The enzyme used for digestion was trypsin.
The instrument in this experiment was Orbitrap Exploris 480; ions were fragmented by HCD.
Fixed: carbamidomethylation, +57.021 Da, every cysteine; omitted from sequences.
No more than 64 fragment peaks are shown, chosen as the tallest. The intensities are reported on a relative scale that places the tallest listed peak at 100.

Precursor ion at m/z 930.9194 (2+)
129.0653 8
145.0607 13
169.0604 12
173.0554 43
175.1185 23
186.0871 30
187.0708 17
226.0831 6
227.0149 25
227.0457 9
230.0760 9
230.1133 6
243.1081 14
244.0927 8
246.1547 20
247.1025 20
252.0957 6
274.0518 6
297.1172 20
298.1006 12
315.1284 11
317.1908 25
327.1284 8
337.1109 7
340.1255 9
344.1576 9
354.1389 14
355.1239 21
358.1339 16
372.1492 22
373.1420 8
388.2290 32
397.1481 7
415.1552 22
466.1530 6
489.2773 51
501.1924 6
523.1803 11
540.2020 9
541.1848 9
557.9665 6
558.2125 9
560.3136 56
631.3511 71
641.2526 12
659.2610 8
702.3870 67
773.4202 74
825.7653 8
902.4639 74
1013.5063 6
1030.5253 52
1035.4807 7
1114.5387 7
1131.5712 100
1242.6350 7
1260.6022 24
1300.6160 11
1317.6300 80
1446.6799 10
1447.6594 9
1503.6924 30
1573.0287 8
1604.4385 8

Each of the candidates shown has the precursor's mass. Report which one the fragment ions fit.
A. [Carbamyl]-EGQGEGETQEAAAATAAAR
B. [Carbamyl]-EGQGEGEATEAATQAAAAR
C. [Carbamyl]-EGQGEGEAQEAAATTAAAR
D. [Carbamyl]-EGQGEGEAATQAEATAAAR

A, i.e. [Carbamyl]-EGQGEGETQEAAAATAAAR. Matches (b and y ions) = 20 for A, 13 for B, 14 for C and 15 for D.

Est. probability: 85%
Identified fragments: 1131.5712 -> y12 | 1317.6300 -> y14 | 773.4202 -> y9 | 902.4639 -> y10 | 631.3511 -> y7 | 702.3870 -> y8 | 560.3136 -> y6 | 1030.5253 -> y11 | 489.2773 -> y5 | 173.0554 -> b1 | 388.2290 -> y4 | 1503.6924 -> y16 | 186.0871 -> int GQ | 317.1908 -> y3 | 1260.6022 -> y13 | 175.1185 -> y1 | 372.1492 -> int GQGE | 415.1552 -> b4 | 297.1172 -> int QGE-H2O | 246.1547 -> y2 | 187.0708 -> int GE | 358.1339 -> b3 | 243.1081 -> int GQG | 145.0607 -> a1 | 169.0604 -> int GE-H2O | 1300.6160 -> y14-NH3 | 315.1284 -> int QGE | 1446.6799 -> y15 | 230.0760 -> b2 | 340.1255 -> b3-H2O | 244.0927 -> int GEG | 1114.5387 -> y12-NH3 | 397.1481 -> b4-H2O | 230.1133 -> int TQ | 226.0831 -> int GEG-H2O | 1013.5063 -> y11-NH3